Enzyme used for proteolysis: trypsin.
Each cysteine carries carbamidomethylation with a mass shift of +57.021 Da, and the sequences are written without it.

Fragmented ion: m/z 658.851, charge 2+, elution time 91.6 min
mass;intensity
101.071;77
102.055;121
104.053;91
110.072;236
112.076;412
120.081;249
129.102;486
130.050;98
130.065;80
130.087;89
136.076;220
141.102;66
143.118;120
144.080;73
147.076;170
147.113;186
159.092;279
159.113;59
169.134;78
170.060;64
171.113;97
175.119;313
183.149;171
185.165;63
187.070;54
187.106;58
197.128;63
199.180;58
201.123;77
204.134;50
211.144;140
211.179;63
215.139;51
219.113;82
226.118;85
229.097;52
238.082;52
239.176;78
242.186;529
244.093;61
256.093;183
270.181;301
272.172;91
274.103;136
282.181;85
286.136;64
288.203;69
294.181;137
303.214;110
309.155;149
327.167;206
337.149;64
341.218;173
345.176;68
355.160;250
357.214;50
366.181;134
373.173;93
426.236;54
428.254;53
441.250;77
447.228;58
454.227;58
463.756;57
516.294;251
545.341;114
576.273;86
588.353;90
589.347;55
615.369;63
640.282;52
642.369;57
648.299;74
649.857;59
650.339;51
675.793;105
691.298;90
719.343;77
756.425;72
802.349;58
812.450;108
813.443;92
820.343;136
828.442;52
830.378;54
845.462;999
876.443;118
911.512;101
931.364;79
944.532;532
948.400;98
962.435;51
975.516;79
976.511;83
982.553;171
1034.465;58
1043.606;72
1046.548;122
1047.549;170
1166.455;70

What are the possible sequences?
EGSVVWNSAVLR (very strong)

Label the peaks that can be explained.
y7 = 845.462, y8 = 944.532, y1 = 175.119, imm W = 159.092, b4-H2O = 355.160, b3-H2O = 256.093, b3 = 274.103, a1 = 102.055, y5 = 545.341, b4 = 373.173, y9 = 1043.606, y2 = 288.203, a4 = 345.176, b5-H2O = 454.227, b2 = 187.070, y7-NH3 = 828.442, p-NH3++ = 650.339

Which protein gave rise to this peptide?
CUB and Sushi multiple domains 2 (Csmd2, V9GX34), residues 781 to 792.

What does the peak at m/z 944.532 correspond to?
The peak at m/z 944.532 belongs to y8, i.e. the last 8 residues (VWNSAVLR), charge 1+.